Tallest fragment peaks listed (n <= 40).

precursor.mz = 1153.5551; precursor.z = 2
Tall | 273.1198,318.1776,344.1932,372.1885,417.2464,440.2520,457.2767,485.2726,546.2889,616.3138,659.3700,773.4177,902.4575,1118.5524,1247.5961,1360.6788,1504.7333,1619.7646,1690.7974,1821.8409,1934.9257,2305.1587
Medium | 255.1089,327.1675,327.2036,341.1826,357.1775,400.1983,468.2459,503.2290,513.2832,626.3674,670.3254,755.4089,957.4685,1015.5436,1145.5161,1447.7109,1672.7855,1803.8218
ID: GTNVLMADGSIECIENIEVGNK, very strong
Formula: C95H160N26O36S2
Calculated monoisotopic mass: 2305.0930 Da
Precursor mass error: +1.1 ppm
Matched intensity: 82%
Bond coverage: 17 of 21
Protein's organism: Saccharomyces cerevisiae
Residues the ladder does not order: G1-N3, G20-K22
Assignments: 255.1089 [b3-H2O], 273.1198 [b3], 318.1776 [y3], 327.2036 [NVL internal], 344.1932 [a4], 357.1775 [IEN internal], 372.1885 [b4], 417.2464 [y4], 457.2767 [a5], 468.2459 [b5-NH3], 485.2726 [b5], 546.2889 [y5], 616.3138 [b6], 659.3700 [y6], 670.3254 [b7-NH3], 755.4089 [y7-H2O], 773.4177 [y7], 902.4575 [y8], 1015.5436 [y9], 1118.5524 [y10], 1247.5961 [y11], 1360.6788 [y12], 1447.7109 [y13], 1504.7333 [y14], 1619.7646 [y15], 1672.7855 [y16-H2O], 1690.7974 [y16], 1803.8218 [y17-H2O], 1821.8409 [y17], 1934.9257 [y18]

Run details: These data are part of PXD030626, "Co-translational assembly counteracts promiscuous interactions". Sample species: Saccharomyces cerevisiae. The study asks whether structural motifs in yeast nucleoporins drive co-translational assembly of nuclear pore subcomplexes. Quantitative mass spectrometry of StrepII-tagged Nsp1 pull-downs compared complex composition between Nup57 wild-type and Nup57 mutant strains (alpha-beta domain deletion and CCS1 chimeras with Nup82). Digestion: trypsin. For these measurements the instrument was Orbitrap Fusion Lumos. Fragment peaks have been charge-reduced to 1+ wherever their charge could be determined.